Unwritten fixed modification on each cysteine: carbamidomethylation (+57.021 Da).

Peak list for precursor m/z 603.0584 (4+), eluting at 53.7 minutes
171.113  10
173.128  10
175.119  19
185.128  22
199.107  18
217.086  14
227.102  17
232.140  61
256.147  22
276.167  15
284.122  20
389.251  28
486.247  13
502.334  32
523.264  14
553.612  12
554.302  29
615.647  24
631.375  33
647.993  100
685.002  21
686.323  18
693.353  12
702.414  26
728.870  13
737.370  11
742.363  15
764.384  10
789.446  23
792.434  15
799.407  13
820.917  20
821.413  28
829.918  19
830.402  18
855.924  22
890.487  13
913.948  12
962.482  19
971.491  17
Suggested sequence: AIGPEPWNAAYVEPSRRPADGR
Confidence in the match: probable
PTMs: none
Formula: C106H161N33O32
Monoisotopic mass: 2408.1985 Da
Precursor mass error: +2.5 ppm
Share of listed intensity explained: 56%
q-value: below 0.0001
Source protein: Glycine--tRNA ligase alpha subunit (glyQ, Q8CWY6)
Position in protein: 46-67
Species: Streptococcus mutans
Precursor neutral mass: 2408.204 Da
Marked peaks:
y17+++: 647.993
y2: 232.140
y15-NH3++: 821.413
y16+++: 615.647
b2: 185.128
y15-H2O++: 820.917
internal GPE: 284.122
y1: 175.119
y15++: 829.918
y17-H2O++: 962.482
internal PE-CO: 199.107
y17++: 971.491
internal PE: 227.102
y20+++: 742.363
y13-NH3++: 728.870
y12-NH3++: 693.353
y15+++: 553.612
y16-H2O++: 913.948
y13++: 737.370
y14-NH3++: 764.384
internal IG: 171.113

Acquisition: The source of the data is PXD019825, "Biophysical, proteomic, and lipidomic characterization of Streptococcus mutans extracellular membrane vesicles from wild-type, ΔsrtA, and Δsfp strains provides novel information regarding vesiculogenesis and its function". The sample analysed here came from Streptococcus mutans serotype C. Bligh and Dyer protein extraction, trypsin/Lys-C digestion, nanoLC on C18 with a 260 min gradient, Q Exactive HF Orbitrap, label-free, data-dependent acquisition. Sample details: material: cytoplasmic membrane; medium: Terleckyj defined medium; genotype: srtA deletion. Protein cleavage by trypsin. The mass spectrometer used for acquisition was Q Exactive HF.